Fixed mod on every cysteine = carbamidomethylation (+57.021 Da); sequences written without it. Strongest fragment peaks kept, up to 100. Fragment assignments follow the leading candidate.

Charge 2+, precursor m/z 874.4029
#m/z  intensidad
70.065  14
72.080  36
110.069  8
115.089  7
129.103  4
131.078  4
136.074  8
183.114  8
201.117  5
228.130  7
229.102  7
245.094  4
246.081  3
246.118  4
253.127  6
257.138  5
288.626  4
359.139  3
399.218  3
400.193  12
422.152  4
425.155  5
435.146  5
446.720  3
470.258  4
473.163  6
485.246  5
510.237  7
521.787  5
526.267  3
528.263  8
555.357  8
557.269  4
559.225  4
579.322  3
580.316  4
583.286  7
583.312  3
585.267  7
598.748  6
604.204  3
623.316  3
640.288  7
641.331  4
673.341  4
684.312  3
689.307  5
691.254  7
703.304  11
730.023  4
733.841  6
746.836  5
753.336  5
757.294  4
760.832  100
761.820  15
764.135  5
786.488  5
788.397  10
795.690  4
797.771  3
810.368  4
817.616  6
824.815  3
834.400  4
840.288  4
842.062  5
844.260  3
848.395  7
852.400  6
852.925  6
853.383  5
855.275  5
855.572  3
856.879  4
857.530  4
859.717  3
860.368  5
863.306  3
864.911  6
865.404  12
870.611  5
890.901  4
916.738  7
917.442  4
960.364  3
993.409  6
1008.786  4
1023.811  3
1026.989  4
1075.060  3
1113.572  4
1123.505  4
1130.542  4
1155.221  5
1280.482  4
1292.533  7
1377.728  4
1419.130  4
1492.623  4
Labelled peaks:
ion	m/z
y2	253.127
y3	400.193
y4	528.263
y5	641.331
y6	788.397
y7	917.442
y10	1292.533
y12^2	760.832
y13^2	810.368
b3	228.130
b6	585.267
b9	960.364
y4-18	510.237
y11-18^2	703.304
a6	557.269
parent-18^2	865.404
internal-PMED	473.163
internal-PMEDM	604.204
immonium P	70.065
immonium V	72.080
immonium H	110.069
ID: AGVPMEDMEFIQFHP (99%)
Molecular formula: C79H114N18O23S2 | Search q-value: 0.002 | Neutral mass: 1746.791 Da

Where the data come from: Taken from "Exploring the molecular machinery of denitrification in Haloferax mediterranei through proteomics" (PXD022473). The sample under study is from Haloferax mediterranei ATCC 33500. The sample: strain: R-4 (ATCC 33500); material: membrane fraction (detergent micelles); genotype: wild type; treatment: anaerobic with 50 mM nitrate (denitrifying); time: 6 days anaerobic incubation; medium: 20% salt water with 0.5% yeast extract; extract: Triton X-100 solubilised membrane proteins; method: reversed-phase peptide LC, positive ESI QTOF, Auto MS/MS. Cleaved with trypsin. The experiment used CID for fragmentation.